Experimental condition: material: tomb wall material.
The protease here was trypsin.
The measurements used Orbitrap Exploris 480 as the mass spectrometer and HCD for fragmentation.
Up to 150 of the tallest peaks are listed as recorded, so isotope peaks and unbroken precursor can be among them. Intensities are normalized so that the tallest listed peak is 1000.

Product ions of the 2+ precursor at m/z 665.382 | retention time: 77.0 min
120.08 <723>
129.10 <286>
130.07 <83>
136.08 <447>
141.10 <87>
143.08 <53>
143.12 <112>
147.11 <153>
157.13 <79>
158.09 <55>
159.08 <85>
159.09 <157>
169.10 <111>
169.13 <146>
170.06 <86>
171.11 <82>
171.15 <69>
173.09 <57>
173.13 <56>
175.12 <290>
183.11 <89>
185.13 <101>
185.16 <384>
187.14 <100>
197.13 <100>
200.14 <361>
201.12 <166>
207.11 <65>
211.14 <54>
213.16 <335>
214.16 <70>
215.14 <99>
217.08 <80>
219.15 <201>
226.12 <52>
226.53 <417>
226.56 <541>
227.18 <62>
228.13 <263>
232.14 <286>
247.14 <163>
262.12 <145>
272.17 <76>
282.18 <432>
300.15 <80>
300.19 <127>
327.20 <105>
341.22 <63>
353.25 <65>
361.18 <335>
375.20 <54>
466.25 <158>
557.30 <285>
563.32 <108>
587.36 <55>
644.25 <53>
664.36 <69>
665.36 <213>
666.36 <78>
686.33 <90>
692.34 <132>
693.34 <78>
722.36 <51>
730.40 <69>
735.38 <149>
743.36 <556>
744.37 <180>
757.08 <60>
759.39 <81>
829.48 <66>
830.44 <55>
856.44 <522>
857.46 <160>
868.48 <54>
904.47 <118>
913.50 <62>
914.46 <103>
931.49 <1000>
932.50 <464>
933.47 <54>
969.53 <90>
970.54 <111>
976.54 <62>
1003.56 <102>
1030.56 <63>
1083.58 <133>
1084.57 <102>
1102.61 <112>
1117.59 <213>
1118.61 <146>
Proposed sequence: VLSVPVGDAFLGR
Assignment confidence: almost certain
PTMs: none | Molecular formula: C61H100N16O17 | Matched intensity: 33% | Order not shown by the fragments: V1-L2, P5-V6, G7-D8, A9-L11
Labelled peaks:
mz,ion
175.12,y1+
232.14,y2+
563.32,y5+
735.38,y7+
931.49,y9+
466.25,y9++
1030.56,y10+
1117.59,y11+
213.16,b2+
300.19,b3+
158.09,y1-NH3+
914.46,y9-NH3+
282.18,b3-H2O+
185.16,a2+
120.08,imm F
214.16,b2+ iso1
932.50,y9+ iso1